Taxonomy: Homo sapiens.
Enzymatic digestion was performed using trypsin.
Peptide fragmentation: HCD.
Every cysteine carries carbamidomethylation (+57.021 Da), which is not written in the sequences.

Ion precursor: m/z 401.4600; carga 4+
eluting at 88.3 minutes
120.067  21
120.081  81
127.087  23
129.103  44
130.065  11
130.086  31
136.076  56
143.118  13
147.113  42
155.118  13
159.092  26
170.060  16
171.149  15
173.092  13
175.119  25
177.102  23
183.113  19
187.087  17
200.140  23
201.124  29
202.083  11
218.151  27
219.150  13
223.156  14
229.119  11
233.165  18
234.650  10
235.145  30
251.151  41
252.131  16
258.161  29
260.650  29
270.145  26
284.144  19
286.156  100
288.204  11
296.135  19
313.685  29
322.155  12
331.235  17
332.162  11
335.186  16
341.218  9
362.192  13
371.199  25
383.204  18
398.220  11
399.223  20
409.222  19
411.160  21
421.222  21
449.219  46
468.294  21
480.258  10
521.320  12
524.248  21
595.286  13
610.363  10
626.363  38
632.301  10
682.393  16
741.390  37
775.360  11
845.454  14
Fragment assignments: {"147.113": "y1 +K", "218.151": "y2 +A", "331.235": "y3 +I", "468.294": "y4 +H", "234.650": "y4++", "626.363": "y6 +GT", "313.685": "y6++", "741.390": "y7 +D", "371.199": "y7++", "286.156": "b2 +VW", "449.219": "b3 +Y", "129.103": "y1-H2O", "130.086": "y1-NH3", "200.140": "y2-H2O", "201.124": "y2-NH3", "362.192": "y7-H2O++", "258.161": "a2", "421.222": "a3", "202.083": "int(SN)", "223.156": "int(HI-CO)", "229.119": "int(ID)", "251.151": "int(HI)", "296.135": "int(GTH)", "409.222": "int(GTHI)", "411.160": "int(DGTH)", "136.076": "Imm-Y", "159.092": "Imm-W"}
Match: VWYVSNIDGTHIAK
Probability correct: 0.99
Theoretical neutral mass: 1601.8202 Da
Error: -5.8 ppm
Explained intensity: 55%
Cleavages seen: 8 of 13
Measured neutral mass: 1601.811 Da